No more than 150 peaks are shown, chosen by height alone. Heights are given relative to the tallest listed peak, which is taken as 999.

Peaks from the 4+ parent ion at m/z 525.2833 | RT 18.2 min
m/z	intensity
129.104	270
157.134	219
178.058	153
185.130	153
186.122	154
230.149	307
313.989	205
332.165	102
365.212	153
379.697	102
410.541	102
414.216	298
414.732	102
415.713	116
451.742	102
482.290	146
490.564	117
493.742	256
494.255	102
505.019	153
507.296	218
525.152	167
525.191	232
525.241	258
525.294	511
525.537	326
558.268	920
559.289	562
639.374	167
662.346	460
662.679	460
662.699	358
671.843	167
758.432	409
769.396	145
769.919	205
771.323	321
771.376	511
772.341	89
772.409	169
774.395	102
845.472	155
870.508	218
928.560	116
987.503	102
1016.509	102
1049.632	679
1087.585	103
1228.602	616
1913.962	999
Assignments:
mz,ion
1913.962,y17
558.268,y10^2
1228.602,y11
559.289,y5
771.376,y7
662.346,y18^3
662.679,y18^3 M+1
230.149,internal TK
493.742,y9^2
157.134,a2
870.508,b8
185.130,b2
769.396,y14^2
332.165,b3
Best match: IAM(ox)TKPVLIESKPDPESAR
Confidence: fairly confident, 90%
Modified residues: oxidation on M3; Formula: C91H156N24O30S; Calculated mass: 2097.1140 Da; Precursor mass error: -4.7 ppm; Explained intensity: 45%; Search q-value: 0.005; Precursor neutral mass: 2097.104 Da; Order not fixed by the main ion series: T4-K5, P6-L8, S11-K12, P13-D14, P15-R19

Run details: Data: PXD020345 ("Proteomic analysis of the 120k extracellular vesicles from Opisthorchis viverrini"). The sample material stems from Opisthorchis viverrini. Conditions of this sample: material: 120k extracellular vesicles from adult worm excretory/secretory products; medium: RPMI 1640 with 1% glucose; fraction: gel slice 4. The proteins were cleaved with trypsin. The experiment used TripleTOF 6600 as its mass spectrometer.